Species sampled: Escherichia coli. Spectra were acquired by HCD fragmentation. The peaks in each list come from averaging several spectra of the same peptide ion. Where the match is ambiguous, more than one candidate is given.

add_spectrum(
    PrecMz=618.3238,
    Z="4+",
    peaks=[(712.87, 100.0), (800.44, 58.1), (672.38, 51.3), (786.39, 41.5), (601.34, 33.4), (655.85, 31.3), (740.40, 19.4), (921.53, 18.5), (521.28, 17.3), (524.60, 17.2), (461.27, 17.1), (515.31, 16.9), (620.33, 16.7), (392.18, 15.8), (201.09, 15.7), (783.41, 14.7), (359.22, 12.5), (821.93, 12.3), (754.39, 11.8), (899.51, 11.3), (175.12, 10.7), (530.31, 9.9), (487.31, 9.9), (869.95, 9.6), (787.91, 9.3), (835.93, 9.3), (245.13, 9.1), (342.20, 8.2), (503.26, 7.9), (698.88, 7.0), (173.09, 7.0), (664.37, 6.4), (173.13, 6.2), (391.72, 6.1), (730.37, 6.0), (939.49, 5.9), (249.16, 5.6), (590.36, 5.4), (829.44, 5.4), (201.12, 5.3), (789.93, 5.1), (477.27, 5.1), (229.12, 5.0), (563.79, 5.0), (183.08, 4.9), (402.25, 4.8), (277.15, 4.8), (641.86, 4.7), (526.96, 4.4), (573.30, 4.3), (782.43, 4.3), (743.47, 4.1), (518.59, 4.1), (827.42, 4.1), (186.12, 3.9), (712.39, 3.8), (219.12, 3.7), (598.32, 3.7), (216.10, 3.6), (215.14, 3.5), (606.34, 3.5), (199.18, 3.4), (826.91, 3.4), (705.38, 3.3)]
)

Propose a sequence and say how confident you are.
TRGWPETRAALANM[Oxidation]VQAAQNLR
How sure: almost certain

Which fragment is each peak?
712.87	b13(2+)
800.44	y7
672.38	y6
786.39	b14(2+)
601.34	y5
655.85	b12(2+)
524.60	b14(3+)
620.33	b11(2+)
783.41	y7-NH3
899.51	y8
175.12	y1
530.31	y4
835.93	b15(2+)
563.79	b10(2+)
402.25	y3
827.42	b15-NH3(2+)

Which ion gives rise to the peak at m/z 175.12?
The ion at m/z 175.12 is y1, corresponding to the last residue (R), charge 1+.

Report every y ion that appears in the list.
y1, y3, y4, y5, y6, y7 and y8.

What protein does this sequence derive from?
5-methyltetrahydropteroyltriglutamate--homocysteine methyltransferase (metE, P25665), residues 730 to 751.

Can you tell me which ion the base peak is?
Assignment for m/z 712.87: b13(2+), i.e. the first 13 residues (TRGWPETRAALAN), charge 2+.